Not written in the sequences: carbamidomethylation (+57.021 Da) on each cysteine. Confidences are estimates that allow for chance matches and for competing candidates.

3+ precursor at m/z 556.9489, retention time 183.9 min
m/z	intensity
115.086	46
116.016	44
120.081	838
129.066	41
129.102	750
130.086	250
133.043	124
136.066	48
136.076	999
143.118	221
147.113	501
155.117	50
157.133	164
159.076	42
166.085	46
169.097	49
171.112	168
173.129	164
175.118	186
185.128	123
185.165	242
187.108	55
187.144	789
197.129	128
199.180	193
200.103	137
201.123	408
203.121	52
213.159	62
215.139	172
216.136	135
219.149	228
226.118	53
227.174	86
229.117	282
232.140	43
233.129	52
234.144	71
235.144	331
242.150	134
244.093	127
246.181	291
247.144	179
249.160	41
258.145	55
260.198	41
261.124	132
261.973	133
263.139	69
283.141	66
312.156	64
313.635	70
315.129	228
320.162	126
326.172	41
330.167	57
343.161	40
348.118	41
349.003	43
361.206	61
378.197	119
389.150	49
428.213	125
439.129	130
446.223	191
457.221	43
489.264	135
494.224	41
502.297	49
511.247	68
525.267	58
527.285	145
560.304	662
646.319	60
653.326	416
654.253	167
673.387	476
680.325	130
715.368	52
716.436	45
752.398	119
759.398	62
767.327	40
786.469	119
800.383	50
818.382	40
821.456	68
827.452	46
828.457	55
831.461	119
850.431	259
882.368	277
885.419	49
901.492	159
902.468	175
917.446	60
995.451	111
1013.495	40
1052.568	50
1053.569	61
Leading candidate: SKDYCIDLLAQDVK at M+1
ID confidence: 0.90
Monoisotopic mass: 1666.8236 Da
Precursor neutral mass: 1667.825 Da (M+1 peak)
Order not shown by the fragments: S1-K2
Annotated peaks: 147.113 (y_1) | 246.181 (y_2) | 361.206 (y_3) | 489.264 (y_4) | 560.304 (y_5) | 673.387 (y_6) | 786.469 (y_7) | 901.492 (y_8) | 216.136 (b_2) | 166.085 (b_3(2+)) | 494.224 (b_4) | 654.253 (b_5) | 767.327 (b_6) | 882.368 (b_7) | 995.451 (b_8) | 129.102 (y_1-H2O) | 130.086 (y_1-NH3) | 315.129 (int. AQD) | 343.161 (int. QDV) | 389.150 (int. CID) | 428.213 (int. LAQD) | 439.129 (int. DYC) | 133.043 (imm(C(cam))) | 136.076 (imm(Y))
Probably co-isolated: ATHFPTYVVGAFSGSK, charge 3, m/z 556.95; its peaks: 234.144 (y_2) | 378.197 (y_4) | 457.221 (b_4) | 525.267 (y_5) | 653.326 (y_7) | 818.382 (b_7) | 917.446 (b_8)

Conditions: Origin (species): Trichoplax sp. H2. Digested with trypsin. The measurements used Q Exactive as the mass spectrometer and HCD for fragmentation.